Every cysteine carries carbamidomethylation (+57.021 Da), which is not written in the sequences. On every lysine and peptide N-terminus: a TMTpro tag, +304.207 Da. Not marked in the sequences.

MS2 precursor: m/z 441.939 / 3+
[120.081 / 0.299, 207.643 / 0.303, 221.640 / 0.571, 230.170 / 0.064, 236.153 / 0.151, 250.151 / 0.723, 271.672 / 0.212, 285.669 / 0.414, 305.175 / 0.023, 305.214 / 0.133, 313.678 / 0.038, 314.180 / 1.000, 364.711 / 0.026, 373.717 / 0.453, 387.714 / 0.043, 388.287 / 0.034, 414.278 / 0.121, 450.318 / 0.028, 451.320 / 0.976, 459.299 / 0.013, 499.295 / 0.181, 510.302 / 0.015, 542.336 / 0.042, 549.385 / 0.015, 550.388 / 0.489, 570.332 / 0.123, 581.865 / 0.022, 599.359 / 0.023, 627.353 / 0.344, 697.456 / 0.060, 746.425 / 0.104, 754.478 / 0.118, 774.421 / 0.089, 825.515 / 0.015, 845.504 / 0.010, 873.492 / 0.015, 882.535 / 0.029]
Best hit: HGAGFVK (very high, 99%)
Modified residues: only the fixed ones
Molecular formula: C49[13C]14H100N12[15N]4O14
Theoretical neutral mass: 1322.7956 Da
Backbone bonds with an ion: 6 of 6
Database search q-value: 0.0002
Neutral mass: 1322.795 Da
Residues the ladder does not order: none
Identified fragments:
451.320 → y1+
550.388 → y2+
697.456 → y3+
754.478 → y4+
825.515 → y5+
882.535 → y6+
221.640 → b1++
499.295 → b2+
250.151 → b2++
570.332 → b3+
285.669 → b3++
627.353 → b4+
314.180 → b4++
774.421 → b5+
387.714 → b5++
873.492 → b6+
305.175 → b4-H2O++
414.278 → a1+
542.336 → a3+
599.359 → a4+
746.425 → a5+
120.081 → Imm-F
305.214 → cleaved tag

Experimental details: The biological source of the sample is Bdellovibrio bacteriovorus HD100. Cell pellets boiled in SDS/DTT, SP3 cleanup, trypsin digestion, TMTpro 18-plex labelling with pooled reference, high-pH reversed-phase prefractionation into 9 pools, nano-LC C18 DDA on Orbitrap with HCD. The sample: strain: HD100 and K-12 MG1655; material: cell pellet; genotype: wild type; medium: Ca/HEPES buffer. Protease used: trypsin. Measured on Orbitrap Fusion Lumos.